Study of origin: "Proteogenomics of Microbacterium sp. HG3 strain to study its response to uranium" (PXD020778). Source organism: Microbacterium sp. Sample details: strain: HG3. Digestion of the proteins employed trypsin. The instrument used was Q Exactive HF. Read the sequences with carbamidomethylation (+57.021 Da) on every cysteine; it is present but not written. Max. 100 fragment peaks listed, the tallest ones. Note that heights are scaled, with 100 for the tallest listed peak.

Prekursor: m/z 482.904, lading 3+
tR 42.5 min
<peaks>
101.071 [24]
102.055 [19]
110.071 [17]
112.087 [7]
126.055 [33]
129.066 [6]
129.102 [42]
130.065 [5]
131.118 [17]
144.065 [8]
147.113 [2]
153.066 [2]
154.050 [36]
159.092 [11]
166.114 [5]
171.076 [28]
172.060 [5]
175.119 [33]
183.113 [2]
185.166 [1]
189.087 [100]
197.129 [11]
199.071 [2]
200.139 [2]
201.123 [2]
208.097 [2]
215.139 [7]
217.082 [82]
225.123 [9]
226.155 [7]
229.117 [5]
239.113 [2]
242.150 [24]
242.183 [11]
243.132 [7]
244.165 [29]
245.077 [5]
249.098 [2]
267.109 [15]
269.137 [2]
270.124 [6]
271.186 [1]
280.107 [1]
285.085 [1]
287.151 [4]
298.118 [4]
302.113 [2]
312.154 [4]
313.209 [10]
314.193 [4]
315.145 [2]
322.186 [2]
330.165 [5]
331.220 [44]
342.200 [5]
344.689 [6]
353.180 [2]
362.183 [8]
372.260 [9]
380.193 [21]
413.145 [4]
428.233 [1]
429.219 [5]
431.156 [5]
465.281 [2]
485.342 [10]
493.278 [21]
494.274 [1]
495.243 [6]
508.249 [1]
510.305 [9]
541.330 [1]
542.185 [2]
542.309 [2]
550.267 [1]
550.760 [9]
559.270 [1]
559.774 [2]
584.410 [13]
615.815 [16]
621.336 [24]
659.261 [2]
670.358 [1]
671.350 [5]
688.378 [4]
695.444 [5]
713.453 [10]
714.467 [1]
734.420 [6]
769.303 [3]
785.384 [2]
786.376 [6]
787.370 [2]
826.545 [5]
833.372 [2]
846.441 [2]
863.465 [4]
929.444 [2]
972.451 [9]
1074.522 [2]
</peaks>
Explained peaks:
175.119: y1+
331.220: y2+
166.114: y2++
688.378: y5+
344.689: y5++
495.243: y7++
559.270: y8++
615.815: y9++
217.082: b2+
330.165: b3+
313.209: y2-H2O+
314.193: y2-NH3+
428.233: y3-H2O+
429.219: y3-NH3+
542.309: y4-NH3+
670.358: y5-H2O+
671.350: y5-NH3+
785.384: y6-H2O+
786.376: y6-NH3+
972.451: y7-NH3+
550.267: y8-H2O++
550.760: y8-NH3++
199.071: b2-H2O+
312.154: b3-H2O+
189.087: a2+
413.145: WDE-H2O internal
431.156: WDE internal
101.071: Q immonium
102.055: E immonium
112.087: R-NH3 immonium
159.092: W immonium
559.774: y8++ 13C
Assignment: SELQWDEIDRR (prob. 0.99)
Chemical formula: C61H95N19O22; Intensity explained: 44%; Bonds covered: 6 of 10; Precursor neutral mass: 1445.690 Da
Another precursor seems to contribute: HEILQLEVLKPK, 3+, precursor 482.96. Ions: y1+ 147.113, y2+ 244.165, b2+ 267.109, y3+ 372.260, b3+ 380.193, y4+ 485.342, b4+ 493.278, y5+ 584.410, b5+ 621.336, y6+ 713.453, b6+ 734.420, y7+ 826.545, b7+ 863.465